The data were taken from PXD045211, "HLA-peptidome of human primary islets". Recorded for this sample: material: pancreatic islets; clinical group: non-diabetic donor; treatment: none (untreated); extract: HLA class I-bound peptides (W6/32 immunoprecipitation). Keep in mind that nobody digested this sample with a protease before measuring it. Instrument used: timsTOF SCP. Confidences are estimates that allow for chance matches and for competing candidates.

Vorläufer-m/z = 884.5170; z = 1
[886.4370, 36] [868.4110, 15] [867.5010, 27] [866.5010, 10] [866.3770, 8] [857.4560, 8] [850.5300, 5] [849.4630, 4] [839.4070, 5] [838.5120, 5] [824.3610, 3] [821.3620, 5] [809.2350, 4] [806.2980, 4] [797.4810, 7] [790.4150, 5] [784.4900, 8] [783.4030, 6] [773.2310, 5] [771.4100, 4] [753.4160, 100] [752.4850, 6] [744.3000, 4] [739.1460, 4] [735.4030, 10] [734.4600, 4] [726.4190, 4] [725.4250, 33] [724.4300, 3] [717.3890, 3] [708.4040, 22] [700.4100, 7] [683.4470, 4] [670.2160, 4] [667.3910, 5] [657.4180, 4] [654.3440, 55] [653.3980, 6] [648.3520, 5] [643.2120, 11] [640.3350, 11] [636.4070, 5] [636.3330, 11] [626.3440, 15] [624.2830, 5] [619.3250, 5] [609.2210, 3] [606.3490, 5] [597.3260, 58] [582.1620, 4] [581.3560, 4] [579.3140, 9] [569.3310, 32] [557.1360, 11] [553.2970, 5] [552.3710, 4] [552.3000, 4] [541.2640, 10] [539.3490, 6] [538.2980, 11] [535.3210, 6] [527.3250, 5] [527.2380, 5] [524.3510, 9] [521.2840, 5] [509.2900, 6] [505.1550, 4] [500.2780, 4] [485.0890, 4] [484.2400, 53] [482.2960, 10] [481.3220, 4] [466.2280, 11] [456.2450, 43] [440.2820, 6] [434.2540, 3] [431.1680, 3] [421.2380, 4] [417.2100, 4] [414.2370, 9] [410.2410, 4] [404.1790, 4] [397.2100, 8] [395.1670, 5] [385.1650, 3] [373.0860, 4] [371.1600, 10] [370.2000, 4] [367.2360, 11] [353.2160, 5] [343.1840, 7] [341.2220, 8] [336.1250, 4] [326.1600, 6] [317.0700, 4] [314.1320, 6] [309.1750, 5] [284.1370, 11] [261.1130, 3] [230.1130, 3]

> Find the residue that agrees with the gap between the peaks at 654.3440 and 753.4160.
The step is 99.0720; valine (V) has residue mass 99.0684 and matches it.

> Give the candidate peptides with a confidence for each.
1. SPEGLLGVL	very high

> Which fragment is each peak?
314.1320 (b3+), 341.2220 (internal GLLG), 371.1600 (b4+), 397.2100 (internal PEGL), 456.2450 (a5+), 466.2280 (b5-H2O+), 484.2400 (b5+), 569.3310 (a6+), 579.3140 (b6-H2O+), 597.3260 (b6+), 626.3440 (a7+), 636.3330 (b7-H2O+), 654.3440 (b7+), 700.4100 (y7+), 725.4250 (a8+), 726.4190 (a8+ isotope), 735.4030 (b8-H2O+), 753.4160 (b8+), 797.4810 (y8+), 866.5010 (prec-H2O+), 867.5010 (prec-NH3+)

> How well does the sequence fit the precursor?
Calc. m/z 884.5088, error +9.3 ppm.

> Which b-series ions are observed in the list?
b3, b4, b5, b6, b7 and b8.